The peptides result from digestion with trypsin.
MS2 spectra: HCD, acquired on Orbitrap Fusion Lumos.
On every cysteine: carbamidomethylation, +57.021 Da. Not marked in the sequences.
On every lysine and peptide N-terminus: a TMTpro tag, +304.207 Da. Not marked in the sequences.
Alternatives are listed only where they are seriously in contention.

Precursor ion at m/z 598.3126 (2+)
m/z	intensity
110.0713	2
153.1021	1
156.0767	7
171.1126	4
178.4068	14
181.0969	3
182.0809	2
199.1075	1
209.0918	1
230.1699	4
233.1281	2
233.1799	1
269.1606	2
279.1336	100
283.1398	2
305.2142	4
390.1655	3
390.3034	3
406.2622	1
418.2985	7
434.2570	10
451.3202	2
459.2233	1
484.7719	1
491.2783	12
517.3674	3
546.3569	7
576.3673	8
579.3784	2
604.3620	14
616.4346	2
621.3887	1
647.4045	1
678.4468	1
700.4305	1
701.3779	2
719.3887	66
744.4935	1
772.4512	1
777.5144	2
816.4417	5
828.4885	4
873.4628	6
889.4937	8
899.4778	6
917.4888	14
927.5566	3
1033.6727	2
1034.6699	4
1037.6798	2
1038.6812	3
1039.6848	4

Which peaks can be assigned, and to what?
182.0809 is y1 +Y | 279.1336 is y2 +P | 434.2570 is b1 +E | 491.2783 is b2 +G | 604.3620 is b3 +I | 719.3887 is b4 +D | 816.4417 is b5 +P | 917.4888 is b6 +T | 459.2233 is y4-H2O | 701.3779 is b4-H2O | 899.4778 is b6-H2O | 406.2622 is a1 | 576.3673 is a3 | 889.4937 is a6 | 171.1126 is int. GI | 181.0969 is int. PT-H2O | 199.1075 is int. PT | 305.2142 is whole tag

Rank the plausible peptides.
{"EGIDPTPY": "firm"}

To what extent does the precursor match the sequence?
The deviation from the calculated m/z of 598.3119 is +1.1 ppm.

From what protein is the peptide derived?
Asparagine--tRNA ligase, cytoplasmic (NARS1, O43776), residues 492 to 499.

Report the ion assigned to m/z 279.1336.
What appears at m/z 279.1336 is y2, namely the last 2 residues (PY), charge 1+.